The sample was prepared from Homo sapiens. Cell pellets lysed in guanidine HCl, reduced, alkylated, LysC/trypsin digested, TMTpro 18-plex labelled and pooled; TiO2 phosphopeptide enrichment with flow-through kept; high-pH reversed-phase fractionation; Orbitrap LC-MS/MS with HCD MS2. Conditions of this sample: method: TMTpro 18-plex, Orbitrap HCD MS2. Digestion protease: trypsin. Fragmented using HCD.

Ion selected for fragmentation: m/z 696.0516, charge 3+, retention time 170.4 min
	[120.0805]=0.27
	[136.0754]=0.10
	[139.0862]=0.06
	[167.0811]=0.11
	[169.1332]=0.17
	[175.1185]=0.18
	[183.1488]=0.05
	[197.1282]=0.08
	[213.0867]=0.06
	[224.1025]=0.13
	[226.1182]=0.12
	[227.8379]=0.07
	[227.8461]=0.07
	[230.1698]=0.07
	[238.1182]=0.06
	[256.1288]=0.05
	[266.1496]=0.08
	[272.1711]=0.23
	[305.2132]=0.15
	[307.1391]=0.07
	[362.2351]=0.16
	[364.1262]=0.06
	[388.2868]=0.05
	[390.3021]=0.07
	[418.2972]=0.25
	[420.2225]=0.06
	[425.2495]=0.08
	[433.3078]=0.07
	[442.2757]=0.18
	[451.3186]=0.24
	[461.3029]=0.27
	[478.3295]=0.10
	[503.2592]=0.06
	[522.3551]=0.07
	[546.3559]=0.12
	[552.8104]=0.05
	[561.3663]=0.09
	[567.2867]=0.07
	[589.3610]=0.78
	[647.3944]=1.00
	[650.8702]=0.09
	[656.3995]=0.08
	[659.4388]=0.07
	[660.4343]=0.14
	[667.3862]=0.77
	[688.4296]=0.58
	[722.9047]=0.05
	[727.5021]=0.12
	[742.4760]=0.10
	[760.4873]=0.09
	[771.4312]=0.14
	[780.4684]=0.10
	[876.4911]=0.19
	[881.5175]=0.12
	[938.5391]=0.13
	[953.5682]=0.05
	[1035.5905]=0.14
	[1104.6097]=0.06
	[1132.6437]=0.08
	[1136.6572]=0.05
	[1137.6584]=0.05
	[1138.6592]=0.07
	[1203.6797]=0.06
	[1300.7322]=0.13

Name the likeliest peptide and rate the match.
(tmtpro)-GVQVPVS(ph)PGTIPQPVAR [secure, 99%]

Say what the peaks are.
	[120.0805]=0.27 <unknown>
	[136.0754]=0.10 <unknown>
	[139.0862]=0.06 <unknown>
	[167.0811]=0.11 <unknown>
	[169.1332]=0.17 <VP-28 internal>
	[175.1185]=0.18 <y1>
	[183.1488]=0.05 <unknown>
	[197.1282]=0.08 <VP internal>
	[213.0867]=0.06 <unknown>
	[224.1025]=0.13 <unknown>
	[226.1182]=0.12 <PQ internal>
	[227.8379]=0.07 <unknown>
	[227.8461]=0.07 <unknown>
	[230.1698]=0.07 <unknown>
	[238.1182]=0.06 <PGT-18 internal>
	[256.1288]=0.05 <PGT internal>
	[266.1496]=0.08 <unknown>
	[272.1711]=0.23 <unknown>
	[305.2132]=0.15 <cleaved tag>
	[307.1391]=0.07 <unknown>
	[362.2351]=0.16 <b1>
	[364.1262]=0.06 <PVS(ph) internal>
	[388.2868]=0.05 <unknown>
	[390.3021]=0.07 <unknown>
	[418.2972]=0.25 <unknown>
	[420.2225]=0.06 <unknown>
	[425.2495]=0.08 <y4-17>
	[433.3078]=0.07 <a2>
	[442.2757]=0.18 <y4>
	[451.3186]=0.24 <unknown>
	[461.3029]=0.27 <b2>
	[478.3295]=0.10 <unknown>
	[503.2592]=0.06 <unknown>
	[522.3551]=0.07 <unknown>
	[546.3559]=0.12 <unknown>
	[552.8104]=0.05 <y11-98(2+)>
	[561.3663]=0.09 <a3>
	[567.2867]=0.07 <unknown>
	[589.3610]=0.78 <b3>
	[647.3944]=1.00 <unknown>
	[650.8702]=0.09 <y13-98(2+)>
	[656.3995]=0.08 <unknown>
	[659.4388]=0.07 <unknown>
	[660.4343]=0.14 <a4>
	[667.3862]=0.77 <y6>
	[688.4296]=0.58 <b4>
	[722.9047]=0.05 <unknown>
	[727.5021]=0.12 <unknown>
	[742.4760]=0.10 <unknown>
	[760.4873]=0.09 <unknown>
	[771.4312]=0.14 <unknown>
	[780.4684]=0.10 <y7>
	[876.4911]=0.19 <unknown>
	[881.5175]=0.12 <y8>
	[938.5391]=0.13 <y9>
	[953.5682]=0.05 <b7-98>
	[1035.5905]=0.14 <y10>
	[1104.6097]=0.06 <y11-98>
	[1132.6437]=0.08 <unknown>
	[1136.6572]=0.05 <unknown>
	[1137.6584]=0.05 <unknown>
	[1138.6592]=0.07 <unknown>
	[1203.6797]=0.06 <y12-98>
	[1300.7322]=0.13 <y13-98>

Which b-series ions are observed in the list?
b1, b2, b3 and b4.

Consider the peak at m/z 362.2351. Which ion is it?
Peak m/z 362.2351 -> b1: the first residue (G), charge 1+.

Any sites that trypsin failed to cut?
The peptide contains none.

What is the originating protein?
Protein Jade-1 (JADE1, Q6IE81), residues 83 to 99.